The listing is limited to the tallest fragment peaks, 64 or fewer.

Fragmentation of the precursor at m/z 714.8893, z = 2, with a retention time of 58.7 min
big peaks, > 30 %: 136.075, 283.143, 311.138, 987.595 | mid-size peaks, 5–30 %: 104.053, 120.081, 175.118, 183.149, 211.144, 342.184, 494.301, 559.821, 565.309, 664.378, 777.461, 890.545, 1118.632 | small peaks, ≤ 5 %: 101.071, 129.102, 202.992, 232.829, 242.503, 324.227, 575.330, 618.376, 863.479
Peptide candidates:
1) YFMPLLVNYIR | 0.99
Intensity explained: 96%
Backbone bonds with an ion: 7 of 10
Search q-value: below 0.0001
Protein match: Translation initiation factor eIF2B subunit epsilon (NEZAVI_LOCUS2004, A0A9P0H307)
Organism: Nezara viridula
Order taken from the database: Y1-F2, N8-I10
Fragment annotation:
m/z 104.05: Imm-M
m/z 120.08: Imm-F
m/z 136.08: Imm-Y
m/z 175.12: y1
m/z 183.15: internal PL-CO
m/z 211.14: internal PL
m/z 283.14: a2
m/z 311.14: b2
m/z 324.23: internal PLL
m/z 342.18: internal MPL
m/z 494.30: y8²⁺
m/z 559.82: y9²⁺
m/z 565.31: y4
m/z 664.38: y5
m/z 777.46: y6
m/z 890.55: y7
m/z 987.60: y8
m/z 1118.63: y9

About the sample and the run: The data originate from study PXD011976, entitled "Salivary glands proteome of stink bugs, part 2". Source species: Nezara viridula. Conditions of this sample: material: salivary glands; sex and stage: mature female; extract: soluble protein extract, trypsin digest. The protease used was trypsin. These spectra were measured on Q Exactive Plus.